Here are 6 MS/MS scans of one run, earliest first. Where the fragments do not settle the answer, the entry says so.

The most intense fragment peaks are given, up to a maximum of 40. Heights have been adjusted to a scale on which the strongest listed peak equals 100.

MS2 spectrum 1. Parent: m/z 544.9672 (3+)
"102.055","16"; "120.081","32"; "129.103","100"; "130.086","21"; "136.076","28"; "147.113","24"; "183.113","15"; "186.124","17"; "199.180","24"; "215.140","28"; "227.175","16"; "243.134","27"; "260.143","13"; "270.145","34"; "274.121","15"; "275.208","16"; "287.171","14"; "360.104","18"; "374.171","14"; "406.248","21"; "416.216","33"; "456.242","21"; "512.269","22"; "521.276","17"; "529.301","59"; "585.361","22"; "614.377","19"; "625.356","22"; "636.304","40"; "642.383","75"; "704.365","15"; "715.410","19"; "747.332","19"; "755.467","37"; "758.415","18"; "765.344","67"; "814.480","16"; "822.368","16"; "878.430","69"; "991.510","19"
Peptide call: [Carbamidomethyl]-TKELIILEDDMKK - 0.45; else TK[Carbamidomethyl]ELIILEDDMKK - 0.25
Same sequence; the site is what is uncertain.
Peak identities, taking the likeliest candidate: {"imm(E)": 102.055, "y1-H2O": 129.103, "y1-NH3": 130.086, "y1": 147.113, "LI-CO internal": 199.180, "EL-CO internal": 215.140, "LI internal": 227.175, "EL internal": 243.134, "MK internal": 260.143, "b2-NH3": 270.145, "y2": 275.208, "b2": 287.171, "EDD internal": 360.104, "y6-H2O++": 374.171, "y3": 406.248, "b3": 416.216, "b4-NH3": 512.269, "y4": 521.276, "b4": 529.301, "b5-NH3": 625.356, "y5": 636.304, "b5": 642.383, "y6-H2O": 747.332, "b6": 755.467, "y6": 765.344, "y7": 878.430, "y8": 991.510}

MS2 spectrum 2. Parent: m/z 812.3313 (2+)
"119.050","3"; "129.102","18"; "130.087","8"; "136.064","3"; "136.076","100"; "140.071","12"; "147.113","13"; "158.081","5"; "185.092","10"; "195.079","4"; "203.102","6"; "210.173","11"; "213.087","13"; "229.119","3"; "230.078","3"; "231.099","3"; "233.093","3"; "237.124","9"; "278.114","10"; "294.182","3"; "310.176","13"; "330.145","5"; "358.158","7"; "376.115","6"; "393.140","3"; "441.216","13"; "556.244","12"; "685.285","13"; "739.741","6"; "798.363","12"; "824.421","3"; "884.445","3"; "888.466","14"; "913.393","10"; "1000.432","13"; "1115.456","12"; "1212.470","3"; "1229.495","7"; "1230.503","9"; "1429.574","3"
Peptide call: ETYNDSDIEDMYK via the M+1 peak - 0.99
Protein's organism: Clostridioides difficile
Peak identities: {"y1-H2O": 129.102, "y1-NH3": 130.087, "imm(Y)": 136.076, "y1": 147.113, "a2": 203.102, "b2-H2O": 213.087, "DI internal": 229.119, "ND internal": 230.078, "b2": 231.099, "YN internal": 278.114, "y2": 310.176, "DIE internal": 358.158, "EDM internal": 376.115, "YND internal": 393.140, "y3": 441.216, "y4": 556.244, "y5": 685.285, "y6": 798.363, "y7": 913.393, "y8": 1000.432, "y9": 1115.456, "y10-NH3": 1212.470, "y10": 1229.495, "y10 M+1": 1230.503}

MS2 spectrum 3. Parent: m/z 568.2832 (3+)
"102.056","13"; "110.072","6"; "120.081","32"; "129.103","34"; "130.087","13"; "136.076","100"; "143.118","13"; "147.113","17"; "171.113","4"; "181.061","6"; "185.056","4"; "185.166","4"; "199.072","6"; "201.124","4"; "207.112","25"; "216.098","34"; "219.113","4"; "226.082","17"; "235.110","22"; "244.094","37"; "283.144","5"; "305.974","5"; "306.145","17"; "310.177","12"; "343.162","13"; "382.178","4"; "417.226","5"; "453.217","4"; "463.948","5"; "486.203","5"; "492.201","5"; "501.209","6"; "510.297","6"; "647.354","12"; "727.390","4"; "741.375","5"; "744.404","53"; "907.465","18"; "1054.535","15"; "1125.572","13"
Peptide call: NEVAYAFYPHTVYK via the M+1 peak - 0.99
Protein's organism: Clostridioides difficile
Peak identities: {"imm(E)": 102.056, "imm(H)": 110.072, "imm(F)": 120.081, "y1-H2O": 129.103, "y1-NH3": 130.087, "imm(Y)": 136.076, "VA-CO internal": 143.118, "y1": 147.113, "VA internal": 171.113, "TV internal": 201.124, "AY-CO internal": 207.112, "a2": 216.098, "AF internal": 219.113, "b2-H2O": 226.082, "AY internal": 235.110, "b2": 244.094, "AYA internal": 306.145, "y2": 310.177, "b3": 343.162, "YAF internal": 382.178, "AYAF internal": 453.217, "y4": 510.297, "y5": 647.354, "y6-NH3": 727.390, "y6": 744.404, "y7": 907.465, "y8": 1054.535, "y9": 1125.572}

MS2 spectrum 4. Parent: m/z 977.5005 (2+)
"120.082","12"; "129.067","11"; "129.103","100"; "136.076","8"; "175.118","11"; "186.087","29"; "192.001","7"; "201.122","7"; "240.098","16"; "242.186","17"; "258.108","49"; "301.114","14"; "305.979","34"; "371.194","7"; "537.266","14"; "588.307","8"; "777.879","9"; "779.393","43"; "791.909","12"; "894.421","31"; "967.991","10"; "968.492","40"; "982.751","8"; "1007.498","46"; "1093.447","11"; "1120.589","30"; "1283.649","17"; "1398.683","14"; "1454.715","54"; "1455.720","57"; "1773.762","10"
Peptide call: EQLKGNYILDLESTSSR via the M+1 peak - 0.99
Protein's organism: Clostridioides difficile
Peak identities: {"imm(Y)": 136.076, "y1": 175.118, "b2-H2O": 240.098, "LK internal": 242.186, "b2": 258.108, "b3": 371.194, "y5": 537.266, "y7": 779.393, "y14++": 791.909, "y8": 894.421, "prec-H2O++": 967.991, "prec-NH3++": 968.492, "y9": 1007.498, "y10": 1120.589, "y11": 1283.649, "y13": 1454.715, "y13 M+1": 1455.720}

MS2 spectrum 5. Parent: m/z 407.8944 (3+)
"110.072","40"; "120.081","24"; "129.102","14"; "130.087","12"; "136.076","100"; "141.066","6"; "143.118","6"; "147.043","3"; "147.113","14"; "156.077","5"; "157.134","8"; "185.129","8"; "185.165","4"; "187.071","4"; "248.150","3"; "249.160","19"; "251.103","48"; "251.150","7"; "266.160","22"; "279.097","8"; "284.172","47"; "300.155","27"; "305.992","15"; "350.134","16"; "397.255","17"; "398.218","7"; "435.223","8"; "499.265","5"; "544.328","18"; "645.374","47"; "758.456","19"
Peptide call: IADYITFIHK via the M+1 peak - 0.99
Protein's organism: Clostridioides difficile
Peak identities: {"imm(H)": 110.072, "imm(F)": 120.081, "y1-H2O": 129.102, "y1-NH3": 130.087, "imm(Y)": 136.076, "y1": 147.113, "a2": 157.134, "b2": 185.129, "AD internal": 187.071, "DY-CO internal": 251.103, "IH internal": 251.150, "y2-H2O": 266.160, "DY internal": 279.097, "y2": 284.172, "b3": 300.155, "ADY internal": 350.134, "y3": 397.255, "FIH internal": 398.218, "TFIH internal": 499.265, "y4": 544.328, "y5": 645.374, "y6": 758.456}

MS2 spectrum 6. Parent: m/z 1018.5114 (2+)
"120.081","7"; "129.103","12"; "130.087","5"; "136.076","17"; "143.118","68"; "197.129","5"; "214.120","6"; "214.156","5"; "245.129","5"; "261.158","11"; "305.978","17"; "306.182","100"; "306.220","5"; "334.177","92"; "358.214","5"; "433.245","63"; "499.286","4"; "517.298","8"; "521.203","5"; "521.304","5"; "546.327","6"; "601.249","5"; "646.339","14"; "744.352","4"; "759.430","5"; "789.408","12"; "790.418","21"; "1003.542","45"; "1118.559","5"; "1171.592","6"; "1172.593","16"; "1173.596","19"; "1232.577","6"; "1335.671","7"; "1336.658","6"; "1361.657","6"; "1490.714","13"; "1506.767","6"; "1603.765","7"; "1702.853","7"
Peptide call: [Carbamidomethyl]-IYVIEENDPFIEEQIK - 0.70
Peak identities: {"imm(F)": 120.081, "y1-H2O": 129.103, "y1-NH3": 130.087, "imm(Y)": 136.076, "a1": 143.118, "PF internal": 245.129, "FI internal": 261.158, "a2": 306.182, "b2": 334.177, "PFI internal": 358.214, "b3": 433.245, "y4-H2O": 499.286, "y4": 517.298, "b4": 546.327, "y5": 646.339, "PFIEEQ internal": 744.352, "y6": 759.430, "y8": 1003.542, "y9": 1118.559, "y11": 1361.657, "y12": 1490.714, "y13": 1603.765, "y14": 1702.853}

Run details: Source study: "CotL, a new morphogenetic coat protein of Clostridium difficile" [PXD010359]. Sample species: Clostridioides difficile 630. The sample: strain: 630; material: spores; extract: total spore proteins, urea 8 M. The peptides come from proteins digested with trypsin. MS2 spectra: HCD, acquired on Q Exactive HF.